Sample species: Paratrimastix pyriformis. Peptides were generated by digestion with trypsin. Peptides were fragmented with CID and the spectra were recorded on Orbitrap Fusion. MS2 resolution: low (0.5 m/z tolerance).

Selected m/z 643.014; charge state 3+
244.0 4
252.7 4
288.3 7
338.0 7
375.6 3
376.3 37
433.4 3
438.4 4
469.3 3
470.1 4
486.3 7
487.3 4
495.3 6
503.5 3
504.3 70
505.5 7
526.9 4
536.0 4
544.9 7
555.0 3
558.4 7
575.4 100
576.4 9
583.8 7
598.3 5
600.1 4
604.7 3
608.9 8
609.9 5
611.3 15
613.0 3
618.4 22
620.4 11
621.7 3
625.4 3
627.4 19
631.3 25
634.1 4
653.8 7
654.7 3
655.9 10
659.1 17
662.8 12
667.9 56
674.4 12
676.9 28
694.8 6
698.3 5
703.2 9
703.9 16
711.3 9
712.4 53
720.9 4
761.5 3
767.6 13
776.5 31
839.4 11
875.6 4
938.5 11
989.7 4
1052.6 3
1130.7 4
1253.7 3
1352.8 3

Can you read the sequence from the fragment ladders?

The precursor at m/z 643.014 with charge 3+ has a neutral mass of 1926.020 Da.

y series, C-terminal residue first, counted from water plus a proton (19.018):
y1 376.3: +357.3 = K(+229.16)
y2 504.3: +128.0 = Q
y3 575.4: +71.1 = A
y4 674.4: +99.0 = V
y5 761.5: +87.1 = S
y ion 875.6: +114.1 = tentatively N, or G + G
y ion 989.7: +114.1 = N
Difference between MH+ and the last y ion: 937.3 = unidentified residues

b ladder (N-terminus first), start = proton (1.007):
b ion 469.3: +468.3 = unidentified residues
b ion 598.3: +129.0 = E
b ion 711.3: +113.0 = L/I
b ion 839.4: +128.1 = Q
b ion 938.5: +99.1 = V
b ion 1052.6: +114.1 = N
b ion 1253.7: +201.1 = a gap (could be N + S, in either order)

What the steps support is (468.3 Da)ELQVN(114.1 Da)SVAQK[TMT6plex]; they leave the rest open. Read L as L or I.

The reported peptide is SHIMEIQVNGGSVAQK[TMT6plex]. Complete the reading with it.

Gap 468.3 -> SHIM (468.215)
Gap 114.1 -> GG (114.043)
Total: 1926.020 Da calculated, 1926.020 Da from the precursor.

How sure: 0.99
Peak identities: 376.3 = y1 +K[TMT6plex] | 504.3 = y2 +Q | 252.7 = y2++ | 575.4 = y3 +A | 288.3 = y3++ | 674.4 = y4 +V | 761.5 = y5 +S | 875.6 = y7 +GG | 438.4 = y7++ | 989.7 = y8 +N | 495.3 = y8++ | 544.9 = y9++ +V | 608.9 = y10++ +Q | 469.3 = b4 | 598.3 = b5 +E | 711.3 = b6 +I | 839.4 = b7 +Q | 938.5 = b8 +V | 1052.6 = b9 +N | 526.9 = b9++ | 583.8 = b11++ +GG | 1253.7 = b12 +S | 627.4 = b12++ | 676.9 = b13++ +V | 712.4 = b14++ +A | 776.5 = b15++ +Q | 558.4 = y3-NH3 | 720.9 = y12-H2O++ | 618.4 = b12-H2O++ | 667.9 = b13-H2O++ | 703.2 = b14-H2O++ | 767.6 = b15-H2O++ | 505.5 = y2 isotope | 576.4 = y3 isotope